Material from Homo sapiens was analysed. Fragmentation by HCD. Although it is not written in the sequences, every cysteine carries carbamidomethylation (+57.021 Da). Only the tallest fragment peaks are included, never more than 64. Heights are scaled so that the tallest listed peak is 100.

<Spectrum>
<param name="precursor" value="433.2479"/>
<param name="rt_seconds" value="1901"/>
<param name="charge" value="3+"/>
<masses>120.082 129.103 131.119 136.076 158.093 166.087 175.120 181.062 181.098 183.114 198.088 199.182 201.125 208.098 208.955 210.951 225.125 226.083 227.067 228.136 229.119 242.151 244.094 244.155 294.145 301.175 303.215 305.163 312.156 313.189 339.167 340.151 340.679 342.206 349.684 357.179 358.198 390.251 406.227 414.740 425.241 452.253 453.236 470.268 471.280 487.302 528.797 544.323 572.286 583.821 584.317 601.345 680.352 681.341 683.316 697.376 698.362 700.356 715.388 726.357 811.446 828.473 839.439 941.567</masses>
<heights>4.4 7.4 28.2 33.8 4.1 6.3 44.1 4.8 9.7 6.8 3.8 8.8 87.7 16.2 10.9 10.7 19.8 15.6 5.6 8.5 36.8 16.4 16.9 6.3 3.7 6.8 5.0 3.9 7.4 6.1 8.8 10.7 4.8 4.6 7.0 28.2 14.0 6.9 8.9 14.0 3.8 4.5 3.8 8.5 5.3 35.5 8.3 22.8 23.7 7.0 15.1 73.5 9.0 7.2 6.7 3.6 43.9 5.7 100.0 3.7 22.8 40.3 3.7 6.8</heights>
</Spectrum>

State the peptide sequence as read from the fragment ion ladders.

From precursor m/z 433.2479 and charge 3+, the neutral mass comes to 1296.722 Da.

y series, reading in from the C-terminus, initial value water plus a proton (19.018):
y1 175.120: +156.102 = R
y2 303.215: +128.095 = K
y3 390.251: +87.036 = S
y4 487.302: +97.051 = P
y5 544.323: +57.021 = G
y6 601.345: +57.022 = G
y7 715.388: +114.043 = N
y8 828.473: +113.085 = L/I
From the last y ion up to MH+: 469.26 = unidentified residues

From the N-terminus, the b series, with one proton (1.007) as its origin:
b2 242.151: +241.144 = possibly L/I + Q (order not shown)
b3 357.179: +115.028 = D
b4 470.268: +113.089 = L/I

Reading, N- to C-terminus: {241.144}DLLNGGPSKR (unresolved stretches are given as masses). L is written for L/I.

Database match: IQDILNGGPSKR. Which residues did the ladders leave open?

241.144 Da is IQ, whose residues add up to 241.143.
The peptide's calculated mass is 1296.715 Da.

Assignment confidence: almost certain
Assigned peaks: 158.093 (y1-NH3), 175.120 (y1), 201.125 (internal DI-CO), 225.125 (b2-NH3), 228.136 (internal LN), 229.119 (internal DI), 242.151 (b2), 244.094 (internal QD), 244.155 (y4(2+)), 301.175 (y6(2+)), 303.215 (y2), 313.189 (internal PSK), 339.167 (b3-H2O), 340.151 (b3-NH3), 342.206 (internal DIL), 349.684 (y7-NH3(2+)), 357.179 (b3), 358.198 (y7(2+)), 390.251 (y3), 406.227 (y8-NH3(2+)), 414.740 (y8(2+)), 452.253 (b4-H2O), 453.236 (b4-NH3), 470.268 (b4), 471.280 (y9(2+)), 487.302 (y4), 528.797 (y10(2+)), 544.323 (y5), 583.821 (y11-H2O(2+)), 584.317 (y6-NH3), 601.345 (y6), 697.376 (y7-H2O), 698.362 (y7-NH3), 715.388 (y7), 828.473 (y8)